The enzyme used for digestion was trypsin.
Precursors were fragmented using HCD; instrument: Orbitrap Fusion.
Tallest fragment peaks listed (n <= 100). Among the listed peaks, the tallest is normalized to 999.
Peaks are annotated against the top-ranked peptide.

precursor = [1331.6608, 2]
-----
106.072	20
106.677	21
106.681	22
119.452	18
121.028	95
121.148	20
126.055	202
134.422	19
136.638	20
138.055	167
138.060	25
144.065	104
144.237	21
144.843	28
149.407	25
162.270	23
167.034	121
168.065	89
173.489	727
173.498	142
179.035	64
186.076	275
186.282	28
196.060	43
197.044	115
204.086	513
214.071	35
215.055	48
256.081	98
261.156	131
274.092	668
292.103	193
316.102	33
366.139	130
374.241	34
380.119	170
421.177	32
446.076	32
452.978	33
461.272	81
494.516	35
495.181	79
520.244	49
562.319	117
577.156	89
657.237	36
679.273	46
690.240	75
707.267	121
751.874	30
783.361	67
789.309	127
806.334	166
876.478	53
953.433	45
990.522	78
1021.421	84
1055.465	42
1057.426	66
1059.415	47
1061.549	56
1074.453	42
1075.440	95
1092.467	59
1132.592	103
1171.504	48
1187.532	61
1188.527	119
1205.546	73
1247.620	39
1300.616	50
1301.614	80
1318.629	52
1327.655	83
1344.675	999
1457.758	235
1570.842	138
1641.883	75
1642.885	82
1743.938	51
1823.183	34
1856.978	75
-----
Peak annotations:
mz,ion
261.156,y3 +GGK
374.241,y4 +I
461.272,y5 +S
562.319,y6 +T
876.478,y9 +SNI
990.522,y10 +N
1061.549,y11 +A
1132.592,y12 +A
1247.620,y13 +D
1344.675,y14 +P
1457.758,y15 +L
1570.842,y16 +L
1641.883,y17 +A
1856.978,y19 +NT
707.267,b7
806.334,b8 +V
1021.421,b10 +NT
1092.467,b11 +A
1205.546,b12 +L
1318.629,b13 +L
1327.655,y14-NH3
577.156,b6-NH3
690.240,b7-NH3
789.309,b8-NH3
1074.453,b11-H2O
1075.440,b11-NH3
1187.532,b12-H2O
1188.527,b12-NH3
1300.616,b13-H2O
1301.614,b13-NH3
679.273,a7
421.177,int. SGM(diox)L
1642.885,y17 13C
Top hit: NGDSGM(diox)LVNTALLPDAANSNITSIGGK, probability 0.85
PTMs: dioxidation on M6; Molecular formula: C109H184N32O43S; Precursor mass error: +5.8 ppm; Cleavages seen: 15 of 26; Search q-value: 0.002; Order taken from the database: N1-L7, N9-T10, S19-I21, G25-K27